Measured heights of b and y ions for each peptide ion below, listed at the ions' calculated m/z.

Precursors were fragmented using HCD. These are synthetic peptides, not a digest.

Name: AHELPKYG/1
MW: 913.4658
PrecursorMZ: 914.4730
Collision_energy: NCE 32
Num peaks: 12
209.103 30 b2
239.103 1 y2
338.146 100 b3
367.198 6 y3
451.230 37 b4
464.250 31 y4
548.283 2 b5
577.334 8 y5
676.378 2 b6
706.377 3 y6
839.441 4 b7
843.436 1 y7

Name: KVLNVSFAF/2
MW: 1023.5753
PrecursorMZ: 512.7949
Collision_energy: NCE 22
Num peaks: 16
166.086 82 y1
228.171 1 b2
237.123 35 y2
341.255 5 b3
384.192 5 y3
394.737 2 b7++
430.255 13 b8++
455.298 3 b4
471.224 8 y4
554.366 17 b5
570.292 2 y5
641.398 12 b6
684.335 3 y6
788.466 55 b7
797.419 2 y7
859.504 100 b8

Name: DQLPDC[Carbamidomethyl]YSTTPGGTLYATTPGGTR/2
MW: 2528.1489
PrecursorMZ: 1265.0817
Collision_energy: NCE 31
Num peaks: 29
175.119 4 y1
244.093 35 b2
276.167 3 y2
333.188 1 y3
357.177 7 b3
390.210 2 y4
454.230 1 b4
487.262 54 y5
588.310 14 y6
674.846 1 y14++
689.358 17 y7
729.287 2 b6
760.395 19 y8
892.351 7 b7
923.458 14 y9
979.383 2 b8
1036.542 5 y10
1086.997 5 y21++
1137.590 3 y11
1143.539 1 y22++
1181.478 4 b10
1194.611 5 y12
1251.633 4 y13
1348.686 100 y14
1449.733 13 y15
1550.781 9 y16
1637.813 14 y17
1800.876 4 y18
1960.907 2 y19

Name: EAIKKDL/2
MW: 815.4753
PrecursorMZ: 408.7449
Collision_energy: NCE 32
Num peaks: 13
132.102 41 y1
201.087 29 b2
247.129 13 y2
285.684 7 b5++
308.705 22 y5++
343.198 65 b6++
344.224 30 y6++
375.224 75 y3
503.319 100 y4
570.361 6 b5
616.403 30 y5
685.388 81 b6
687.440 9 y6

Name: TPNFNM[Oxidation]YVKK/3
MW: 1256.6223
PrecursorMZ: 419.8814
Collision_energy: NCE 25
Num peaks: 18
147.113 15 y1
199.108 15 b2
269.173 2 y4++
275.208 13 y2
342.691 3 y5++
374.276 13 y3
399.713 5 y6++
460.219 5 b4
473.247 20 y7++
530.268 56 y8++
537.340 16 y4
574.262 13 b5
578.795 100 y9++
684.375 3 y5
721.297 3 b6
798.418 8 y6
945.486 5 y7
1059.529 3 y8

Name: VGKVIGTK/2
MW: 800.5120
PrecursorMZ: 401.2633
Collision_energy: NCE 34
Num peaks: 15
147.113 42 y1
157.097 11 b2
248.160 14 y2
285.192 23 b3
305.182 49 y3
323.218 11 y6++
351.729 43 y7++
384.261 17 b4
418.266 60 y4
497.345 4 b5
517.334 67 y5
554.366 4 b6
645.429 19 y6
655.414 4 b7
702.451 100 y7

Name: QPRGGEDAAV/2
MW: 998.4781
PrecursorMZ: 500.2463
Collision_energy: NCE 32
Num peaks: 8
118.086 49 y1
189.123 37 y2
226.119 100 b2
406.188 14 b8++
441.707 10 b9++
740.332 72 b7
811.369 62 b8
882.406 45 b9

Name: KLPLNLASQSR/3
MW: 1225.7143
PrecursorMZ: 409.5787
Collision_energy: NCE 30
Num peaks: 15
175.119 7 y1
239.124 2 y4++
242.186 3 b2
262.151 8 y2
283.687 3 b5++
339.239 6 b3
340.229 2 b6++
390.210 10 y3
452.323 10 b4
477.242 100 y4
548.279 55 y5
566.366 21 b5
661.363 8 y6
679.450 10 b6
775.406 3 y7